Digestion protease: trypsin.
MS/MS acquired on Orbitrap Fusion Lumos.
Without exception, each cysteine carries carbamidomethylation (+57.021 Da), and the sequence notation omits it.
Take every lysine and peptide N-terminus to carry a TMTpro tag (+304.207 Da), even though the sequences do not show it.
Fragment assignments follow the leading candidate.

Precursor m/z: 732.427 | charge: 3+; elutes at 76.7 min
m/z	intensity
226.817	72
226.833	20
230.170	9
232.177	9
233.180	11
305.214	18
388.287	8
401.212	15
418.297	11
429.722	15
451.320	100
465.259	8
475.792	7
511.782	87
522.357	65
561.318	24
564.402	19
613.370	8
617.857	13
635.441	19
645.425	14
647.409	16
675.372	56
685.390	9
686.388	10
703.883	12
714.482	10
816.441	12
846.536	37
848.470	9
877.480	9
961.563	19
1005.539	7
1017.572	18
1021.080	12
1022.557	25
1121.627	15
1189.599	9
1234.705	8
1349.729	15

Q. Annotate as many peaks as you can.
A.
- 451.320: y1 +K
- 564.402: y2 +L
- 635.441: y3 +A
- 846.536: y6 +GGP
- 961.563: y7 +N[Deamidated]
- 1022.557: b6
- 511.782: b6^2+
- 1121.627: b7 +V
- 561.318: b7^2+
- 1234.705: b8 +I
- 617.857: b8^2+
- 1349.729: b9 +N[Deamidated]
- 675.372: b9^2+
- 703.883: b10^2+ +G
- 816.441: b13^2+ +GPA
- 714.482: y4-H2O
- 1005.539: b6-NH3
- 305.214: whole tag

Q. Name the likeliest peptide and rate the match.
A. DRLAFDVIN[Deamidated]GGPALK
Confidence: almost certain
Other candidates: nothing close

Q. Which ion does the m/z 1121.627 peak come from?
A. m/z: 1121.627 | Ion: b7 | Description: the first 7 residues (DRLAFDV), charge 1+

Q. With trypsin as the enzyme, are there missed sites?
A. The chain stayed uncut after R2, which makes 1.

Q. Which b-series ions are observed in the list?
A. b6, b7, b8, b9, b10 and b13.

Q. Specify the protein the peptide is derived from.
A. Putative membrane protein (Bd0152, Q6MRD6), residues 349 to 363.